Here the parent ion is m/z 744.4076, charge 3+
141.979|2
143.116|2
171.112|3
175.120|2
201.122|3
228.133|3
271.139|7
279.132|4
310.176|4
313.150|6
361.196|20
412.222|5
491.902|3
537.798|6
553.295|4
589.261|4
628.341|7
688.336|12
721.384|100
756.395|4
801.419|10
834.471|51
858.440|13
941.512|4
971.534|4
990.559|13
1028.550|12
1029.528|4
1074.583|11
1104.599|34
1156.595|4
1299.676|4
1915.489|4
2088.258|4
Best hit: MKDDVVLGIGVNGVLPASGVYK
ID confidence: high, 99%
Alternatives: none found
Mods: none | Chemical formula: C100H167N25O30S | Mass error: -1.0 ppm | Share of listed intensity explained: 82% | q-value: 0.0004 | From protein: Enhancer of polycomb homolog 1 (EPC1, Q9H2F5) | Residues whose order the peaks leave open: M1-V5, G13-V14, P16-A17, S18-V20, Y21-K22
Identified fragments:
721.384,y7
834.471,y8
1104.599,y11
361.196,y7++
858.440,b8
990.559,y10
1028.550,b10
688.336,b6
801.419,b7
271.139,int GVN
313.150,int PASG
412.222,int PASGV
589.261,b5
553.295,y5
310.176,y2
971.534,b9
228.133,int GIG
171.112,int LG
143.116,int LG-CO

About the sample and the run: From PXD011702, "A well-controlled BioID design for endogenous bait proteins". Origin (species): Homo sapiens. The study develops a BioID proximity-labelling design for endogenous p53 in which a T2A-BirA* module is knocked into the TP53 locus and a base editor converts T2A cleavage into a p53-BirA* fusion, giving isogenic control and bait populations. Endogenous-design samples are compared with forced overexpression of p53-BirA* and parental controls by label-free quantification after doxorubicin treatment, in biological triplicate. Sample details: strain: HCT116; material: cells; treatment: doxorubicin and biotin; dose: doxorubicin 1 µM; biotin 50 µM; time: 24 h; medium: McCoy's 5A with dialyzed FBS; extract: streptavidin enrichment of biotinylated proteins. The sample was digested using trypsin. The data come from Q Exactive. Fragments with a clear isotope pattern were recalculated as singly charged ions.